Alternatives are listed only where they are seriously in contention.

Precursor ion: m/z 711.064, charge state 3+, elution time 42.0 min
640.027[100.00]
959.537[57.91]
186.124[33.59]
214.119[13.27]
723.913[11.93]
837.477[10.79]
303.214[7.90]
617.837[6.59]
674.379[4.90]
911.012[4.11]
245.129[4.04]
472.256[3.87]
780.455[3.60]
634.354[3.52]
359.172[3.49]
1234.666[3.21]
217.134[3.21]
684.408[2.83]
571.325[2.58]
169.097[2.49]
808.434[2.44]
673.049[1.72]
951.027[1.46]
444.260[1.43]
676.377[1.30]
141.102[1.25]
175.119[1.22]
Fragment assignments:
m/z 175.119: y1
m/z 303.214: y2
m/z 1234.666: y11
m/z 617.837: y11^2
m/z 674.379: y12^2
m/z 723.913: y13^2
m/z 780.455: y14^2
m/z 837.477: y15^2
m/z 911.012: y16^2
m/z 959.537: y17^2
m/z 640.027: y17^3
m/z 673.049: y18^3
m/z 214.119: b2
m/z 571.325: y5-NH3
m/z 684.408: y6-NH3
m/z 951.027: y17-NH3^2
m/z 186.124: a2
m/z 217.134: int(PF-CO)
m/z 245.129: int(PF)
m/z 359.172: int(PFN)
m/z 472.256: int(PFNI)
Top candidate: NVPFNIVLPHGNQLGIDKR
Probability correct: 99%
Alternative assignments: none in contention
Elemental formula: C96H155N29O26
Theoretical neutral mass: 2130.1698 Da
Backbone bonds with an ion: 10 of 18
Observed mass: 2130.170 Da

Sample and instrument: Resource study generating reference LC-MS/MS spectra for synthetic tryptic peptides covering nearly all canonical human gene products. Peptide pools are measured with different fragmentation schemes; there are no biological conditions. Experimental condition: run type: standard. Method used for fragmentation: HCD. Source: synthetic peptides.